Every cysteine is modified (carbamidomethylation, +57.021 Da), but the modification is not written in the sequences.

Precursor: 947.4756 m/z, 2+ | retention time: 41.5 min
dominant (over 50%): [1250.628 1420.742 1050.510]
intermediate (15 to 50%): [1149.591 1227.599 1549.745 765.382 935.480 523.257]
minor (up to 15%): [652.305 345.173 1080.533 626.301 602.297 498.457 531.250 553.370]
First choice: SSVAEGLTVDGILESW[+31.9898]AK (85%)
Error: -0.0 ppm
Intensity explained: 85%
Bonds covered: 10 of 17
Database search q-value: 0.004
Peaks accounted for: 523.257 (y4); 652.305 (y5); 765.382 (y6); 935.480 (y8); 1050.510 (y9); 1149.591 (y10); 1250.628 (y11); 1420.742 (y13); 1549.745 (y14); 345.173 (b4); 531.250 (b6)

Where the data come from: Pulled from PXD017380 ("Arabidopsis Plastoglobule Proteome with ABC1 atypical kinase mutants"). Sample origin: Arabidopsis thaliana. Sample conditions: strain: Col-0; time: 2.5 weeks growth; medium: soil, 16 hour photoperiod. Digested with trypsin. MS used: Q Exactive.